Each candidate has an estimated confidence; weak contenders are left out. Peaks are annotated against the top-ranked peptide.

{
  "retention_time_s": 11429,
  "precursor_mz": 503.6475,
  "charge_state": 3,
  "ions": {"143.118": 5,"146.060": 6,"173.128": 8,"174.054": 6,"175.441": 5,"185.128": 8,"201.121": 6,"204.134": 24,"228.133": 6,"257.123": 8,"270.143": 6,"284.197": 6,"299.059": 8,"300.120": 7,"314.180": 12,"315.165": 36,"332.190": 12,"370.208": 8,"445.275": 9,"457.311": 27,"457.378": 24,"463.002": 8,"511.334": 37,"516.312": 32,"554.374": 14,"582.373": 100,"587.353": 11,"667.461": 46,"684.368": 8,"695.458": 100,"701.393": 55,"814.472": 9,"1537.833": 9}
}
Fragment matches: 185.13 (int(LA)) | 204.13 (y2) | 228.13 (int(IN)) | 257.12 (int(NAA)) | 284.20 (int(VAL)) | 314.18 (y3-H2O) | 315.17 (y3-NH3) | 332.19 (y3) | 370.21 (int(INAA)) | 445.28 (y4) | 511.33 (b5) | 516.31 (y5) | 554.37 (a6) | 582.37 (b6) | 587.35 (y6) | 667.46 (a7) | 684.37 (y7-NH3) | 695.46 (b7) | 701.39 (y7) | 814.47 (y8)
Putative IDs:
* RLAAVALINAAIQKG [near certain]
Precursor error: +0.5 ppm | Matched intensity: 81% | Bonds covered: 9 of 14 | Protein match: Ras GTPase-activating-like protein IQGAP1 (IQGAP1, P46940) | Protein positions: 388-402 | Protein's organism: Homo sapiens | Order taken from the database: R1-V5, K14-G15

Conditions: Sample origin: Homo sapiens. Experimental condition: strain: U2OS; material: whole cell lysate; method: SILAC (light vs heavy arginine), Q Exactive Top10 DDA. Fragmentation type: HCD.